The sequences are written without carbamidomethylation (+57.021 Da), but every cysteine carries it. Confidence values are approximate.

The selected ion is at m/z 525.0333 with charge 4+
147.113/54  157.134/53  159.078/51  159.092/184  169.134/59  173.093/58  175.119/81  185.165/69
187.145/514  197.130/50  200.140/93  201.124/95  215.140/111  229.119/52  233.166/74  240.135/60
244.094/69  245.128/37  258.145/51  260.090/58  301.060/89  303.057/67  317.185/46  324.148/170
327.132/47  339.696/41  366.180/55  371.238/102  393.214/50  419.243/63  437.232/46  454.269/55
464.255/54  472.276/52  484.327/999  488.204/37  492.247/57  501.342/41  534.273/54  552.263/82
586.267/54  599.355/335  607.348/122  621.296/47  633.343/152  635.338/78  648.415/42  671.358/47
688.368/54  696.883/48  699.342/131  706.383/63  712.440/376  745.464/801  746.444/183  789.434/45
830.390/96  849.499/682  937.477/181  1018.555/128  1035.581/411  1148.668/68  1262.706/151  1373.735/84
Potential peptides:
1. TIKEYAENIWHIDPVRL (99%)
Modified residues: none
Formula: C97H149N25O27
Calculated mass: 2096.1055 Da
Precursor error: -0.7 ppm
Neutral mass: 2096.104 Da
Matched peaks:
immonium W	159.092
a2	187.145
b2-H2O	197.130
int(ID-CO)	201.124
b2	215.140
int(ID)	229.119
int(KE-H2O)	240.135
int(EN)	244.094
int(KE)	258.145
int(WH)	324.148
int(HID)	366.180
int(IWH)	437.232
b4-H2O	454.269
b4	472.276
y4	484.327
int(KEYA)	492.247
int(WHID)	552.263
y5	599.355
a5	607.348
b5	635.338
b6-H2O	688.368
b6	706.383
y6	712.440
y7	849.499
y8-NH3	1018.555
y8	1035.581
y9	1148.668
y10	1262.706
y11-H2O	1373.735

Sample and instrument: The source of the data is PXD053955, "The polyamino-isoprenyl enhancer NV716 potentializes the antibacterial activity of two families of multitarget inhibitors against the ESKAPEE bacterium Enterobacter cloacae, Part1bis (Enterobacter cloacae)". The origin of the sample is Enterobacter cloacae. The sample: strain: ATCC 23355; material: cell lysate; extract: streptavidin enrichment of click-labelled proteins. Proteins were subjected to digestion with trypsin. Analysis was carried out on Q Exactive Plus. Multiply charged fragments may be listed at their singly charged m/z, since the data were charge-deconvoluted.